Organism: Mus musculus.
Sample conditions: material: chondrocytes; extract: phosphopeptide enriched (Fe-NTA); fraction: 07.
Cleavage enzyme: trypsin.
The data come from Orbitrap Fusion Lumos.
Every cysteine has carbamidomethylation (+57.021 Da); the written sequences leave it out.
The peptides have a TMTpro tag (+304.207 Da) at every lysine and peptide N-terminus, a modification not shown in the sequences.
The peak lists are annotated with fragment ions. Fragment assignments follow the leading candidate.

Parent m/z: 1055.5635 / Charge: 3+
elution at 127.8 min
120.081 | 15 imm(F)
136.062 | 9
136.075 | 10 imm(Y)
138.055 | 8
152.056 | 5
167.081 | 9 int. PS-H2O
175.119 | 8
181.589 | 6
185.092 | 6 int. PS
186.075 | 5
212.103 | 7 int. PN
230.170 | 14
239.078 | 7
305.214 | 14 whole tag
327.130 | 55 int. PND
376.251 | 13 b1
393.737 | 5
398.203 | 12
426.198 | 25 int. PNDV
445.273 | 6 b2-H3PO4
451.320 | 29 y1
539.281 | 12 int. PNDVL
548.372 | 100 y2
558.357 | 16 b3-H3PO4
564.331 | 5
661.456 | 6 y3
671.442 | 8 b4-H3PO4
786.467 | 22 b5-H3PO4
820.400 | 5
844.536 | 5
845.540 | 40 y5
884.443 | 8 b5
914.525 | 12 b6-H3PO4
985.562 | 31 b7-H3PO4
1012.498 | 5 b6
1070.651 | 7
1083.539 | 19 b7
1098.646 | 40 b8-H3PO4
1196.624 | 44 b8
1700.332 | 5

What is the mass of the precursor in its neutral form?
Applying (m/z − 1.00728) × 3 yields 3163.669 Da.

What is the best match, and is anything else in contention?
AS[+79.9663]LLDQALPNDVLFSSTYPSLPK [0.99]